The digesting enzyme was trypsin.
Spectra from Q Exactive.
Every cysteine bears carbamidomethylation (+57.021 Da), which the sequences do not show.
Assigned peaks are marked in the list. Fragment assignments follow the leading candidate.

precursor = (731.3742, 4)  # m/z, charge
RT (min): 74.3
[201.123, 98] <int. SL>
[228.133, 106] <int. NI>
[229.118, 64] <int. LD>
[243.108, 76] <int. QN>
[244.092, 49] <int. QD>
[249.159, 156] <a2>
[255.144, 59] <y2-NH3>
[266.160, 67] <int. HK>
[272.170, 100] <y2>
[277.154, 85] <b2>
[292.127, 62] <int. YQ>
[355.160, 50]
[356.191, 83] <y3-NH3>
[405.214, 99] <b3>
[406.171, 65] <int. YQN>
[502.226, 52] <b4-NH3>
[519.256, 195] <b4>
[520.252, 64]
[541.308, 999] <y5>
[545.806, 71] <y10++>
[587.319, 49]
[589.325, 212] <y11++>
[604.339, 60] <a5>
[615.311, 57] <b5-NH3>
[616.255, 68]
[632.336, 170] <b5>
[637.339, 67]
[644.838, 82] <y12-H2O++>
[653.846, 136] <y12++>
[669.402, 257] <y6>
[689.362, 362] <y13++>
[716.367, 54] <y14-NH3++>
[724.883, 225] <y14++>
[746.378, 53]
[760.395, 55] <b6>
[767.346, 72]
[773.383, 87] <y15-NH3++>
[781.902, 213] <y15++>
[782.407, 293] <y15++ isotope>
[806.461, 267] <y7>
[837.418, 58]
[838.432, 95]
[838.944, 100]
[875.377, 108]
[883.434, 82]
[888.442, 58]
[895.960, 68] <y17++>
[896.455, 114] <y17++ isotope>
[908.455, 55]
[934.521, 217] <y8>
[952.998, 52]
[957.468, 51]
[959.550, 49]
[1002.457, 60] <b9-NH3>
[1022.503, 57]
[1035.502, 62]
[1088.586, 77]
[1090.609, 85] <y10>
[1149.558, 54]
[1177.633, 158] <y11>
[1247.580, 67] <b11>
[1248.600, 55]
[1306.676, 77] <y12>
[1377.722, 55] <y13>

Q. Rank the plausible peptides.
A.
1. IYQNIQDGSLDLNAAESGVQHKPATPR: 0.99